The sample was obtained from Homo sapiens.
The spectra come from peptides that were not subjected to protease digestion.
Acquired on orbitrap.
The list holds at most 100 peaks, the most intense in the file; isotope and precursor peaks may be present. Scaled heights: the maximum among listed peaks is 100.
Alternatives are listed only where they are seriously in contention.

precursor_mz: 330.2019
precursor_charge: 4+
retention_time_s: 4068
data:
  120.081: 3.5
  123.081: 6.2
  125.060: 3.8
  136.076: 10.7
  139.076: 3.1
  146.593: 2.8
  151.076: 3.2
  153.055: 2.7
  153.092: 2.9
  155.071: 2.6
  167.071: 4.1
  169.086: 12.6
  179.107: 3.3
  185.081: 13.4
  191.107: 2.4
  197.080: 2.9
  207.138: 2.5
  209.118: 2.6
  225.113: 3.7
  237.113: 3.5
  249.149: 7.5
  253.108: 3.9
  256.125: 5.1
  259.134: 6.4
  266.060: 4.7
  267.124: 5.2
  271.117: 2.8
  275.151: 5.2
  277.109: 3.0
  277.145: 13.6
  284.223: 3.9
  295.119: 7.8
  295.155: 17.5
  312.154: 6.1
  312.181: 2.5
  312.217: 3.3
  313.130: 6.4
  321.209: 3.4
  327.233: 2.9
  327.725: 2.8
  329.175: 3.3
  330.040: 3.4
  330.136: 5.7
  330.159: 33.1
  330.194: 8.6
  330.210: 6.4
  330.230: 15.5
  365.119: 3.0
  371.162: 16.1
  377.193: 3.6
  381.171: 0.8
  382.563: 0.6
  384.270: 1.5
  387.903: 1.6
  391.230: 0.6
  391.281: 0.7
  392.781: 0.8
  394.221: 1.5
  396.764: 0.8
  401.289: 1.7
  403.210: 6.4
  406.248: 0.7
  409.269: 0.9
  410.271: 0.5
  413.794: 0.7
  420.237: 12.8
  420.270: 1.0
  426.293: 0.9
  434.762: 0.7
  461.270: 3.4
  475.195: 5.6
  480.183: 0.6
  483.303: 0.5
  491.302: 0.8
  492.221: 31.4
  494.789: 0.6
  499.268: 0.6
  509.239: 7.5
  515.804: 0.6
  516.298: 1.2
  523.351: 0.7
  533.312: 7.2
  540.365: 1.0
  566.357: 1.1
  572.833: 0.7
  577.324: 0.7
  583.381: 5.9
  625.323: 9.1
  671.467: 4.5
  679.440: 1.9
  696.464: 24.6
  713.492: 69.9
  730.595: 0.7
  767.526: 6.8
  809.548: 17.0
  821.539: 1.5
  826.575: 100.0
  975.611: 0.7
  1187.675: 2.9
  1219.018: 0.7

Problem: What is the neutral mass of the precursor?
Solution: 1316.778 Da = 4 × (m/z − 1.00728).

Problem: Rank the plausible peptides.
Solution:
- RYGDIRRLRL [99%]

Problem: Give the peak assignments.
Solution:
401.289 → y3
713.492 → y5
826.575 → y6
413.794 → y6(2+)
387.903 → y9(3+)
377.193 → b3
492.221 → b4
515.804 → b8(2+)
540.365 → y4-NH3
696.464 → y5-NH3
809.548 → y6-NH3
491.302 → y8-NH3(2+)
572.833 → y9-NH3(2+)
475.195 → b4-NH3
426.293 → IRR internal
136.076 → immonium Y